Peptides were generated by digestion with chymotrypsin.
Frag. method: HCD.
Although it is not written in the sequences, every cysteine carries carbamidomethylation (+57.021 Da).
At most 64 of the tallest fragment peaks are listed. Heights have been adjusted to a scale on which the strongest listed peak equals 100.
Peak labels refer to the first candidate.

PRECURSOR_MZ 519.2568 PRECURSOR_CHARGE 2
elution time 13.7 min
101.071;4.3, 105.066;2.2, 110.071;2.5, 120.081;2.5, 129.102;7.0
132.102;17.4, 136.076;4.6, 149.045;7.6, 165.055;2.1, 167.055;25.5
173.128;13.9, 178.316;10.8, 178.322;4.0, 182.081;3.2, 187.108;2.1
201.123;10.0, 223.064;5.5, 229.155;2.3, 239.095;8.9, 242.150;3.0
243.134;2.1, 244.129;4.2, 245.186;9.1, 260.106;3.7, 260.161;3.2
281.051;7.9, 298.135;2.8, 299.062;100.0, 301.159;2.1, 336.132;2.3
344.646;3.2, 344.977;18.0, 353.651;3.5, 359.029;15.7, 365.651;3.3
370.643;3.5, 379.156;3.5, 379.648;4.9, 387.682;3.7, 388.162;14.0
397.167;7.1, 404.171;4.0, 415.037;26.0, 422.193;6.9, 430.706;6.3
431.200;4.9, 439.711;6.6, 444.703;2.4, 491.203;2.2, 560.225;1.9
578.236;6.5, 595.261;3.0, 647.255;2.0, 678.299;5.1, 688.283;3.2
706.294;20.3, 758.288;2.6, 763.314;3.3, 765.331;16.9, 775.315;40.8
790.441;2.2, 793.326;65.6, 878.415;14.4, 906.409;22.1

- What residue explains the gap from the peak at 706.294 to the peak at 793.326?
  Between the peaks lies a gap of 87.032, matching serine (S), for which the residue mass is 87.032.

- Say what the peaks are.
  132.10: y1 +L | 245.19: y2 +L | 790.44: y7 | 404.17: b3 +SCR | 491.20: b4 +S | 578.24: b5 +S | 706.29: b6 +Q | 353.65: b6^2 | 793.33: b7 +S | 397.17: b7^2 | 906.41: b8 +L | 560.23: b5-H2O | 688.28: b6-H2O | 344.65: b6-H2O^2 | 775.32: b7-H2O | 388.16: b7-H2O^2 | 444.70: b8-H2O^2 | 678.30: a6 | 765.33: a7 | 878.42: a8 | 101.07: imm. Q

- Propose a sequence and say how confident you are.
  SCRSSQSLL
Probability: 0.99

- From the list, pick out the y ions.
  y1, y2 and y7.

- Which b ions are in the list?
  b3, b4, b5, b6, b7 and b8.

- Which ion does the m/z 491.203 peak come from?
  Peak at m/z 491.203, assigned b4: the first 4 residues (SCRS), charge 1+.

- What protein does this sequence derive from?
  Immunoglobulin kappa variable 2D-26 (IGKV2D-26, A0A0A0MRZ7), residues 42 to 50 (other genes whose proteins hold it: 2).